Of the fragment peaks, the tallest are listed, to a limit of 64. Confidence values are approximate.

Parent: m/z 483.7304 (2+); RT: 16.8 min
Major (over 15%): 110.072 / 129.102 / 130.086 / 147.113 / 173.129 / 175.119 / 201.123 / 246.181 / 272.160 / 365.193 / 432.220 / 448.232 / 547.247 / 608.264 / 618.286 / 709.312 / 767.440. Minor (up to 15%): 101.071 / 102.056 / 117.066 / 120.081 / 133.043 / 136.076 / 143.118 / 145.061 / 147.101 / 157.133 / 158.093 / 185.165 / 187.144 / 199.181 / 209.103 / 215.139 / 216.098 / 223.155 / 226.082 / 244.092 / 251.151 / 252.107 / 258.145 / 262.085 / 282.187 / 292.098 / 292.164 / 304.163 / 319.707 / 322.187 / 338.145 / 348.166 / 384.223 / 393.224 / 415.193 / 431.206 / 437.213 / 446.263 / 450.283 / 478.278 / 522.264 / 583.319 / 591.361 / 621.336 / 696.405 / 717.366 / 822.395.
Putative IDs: {"SGITC(cam)C(cam)LR": "99%"}
Modified residues: carbamidomethylation on C5 and carbamidomethylation on C6
Chemical formula: C37H67N13O13S2
Monoisotopic mass: 965.4423 Da
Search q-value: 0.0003
Protein: Tubulin beta-1/beta-2 chain (TUBB1, P04690)
Species: Chlamydomonas reinhardtii
Precursor neutral mass: 965.446 Da
Termini: one end was not made by the enzyme
Residues the ladder does not order: S1-G2, C6-L7
Fragment matches:
117.066 a2
133.043 immonium C(cam)
145.061 b2
158.093 y1-NH3
175.119 y1
258.145 b3
272.160 int. GIT
431.206 y3-NH3
448.232 y3
608.264 y4
709.312 y5
822.395 y6

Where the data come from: This one is from Chlamydomonas reinhardtii. Cilia isolated by pH shock deciliation and sucrose gradient; RIPA lysis, acetone precipitation, reduction/alkylation, trypsin digestion in SDC; nano-LC C18 (EASY-nLC1200) on Q Exactive HF-X, DDA top 20 HCD; label-free quantification. Experimental condition: strain: 21gr (CC-1690, mt+); genotype: wild type; material: cilia. The proteins had been digested by trypsin. The method of fragmentation was HCD.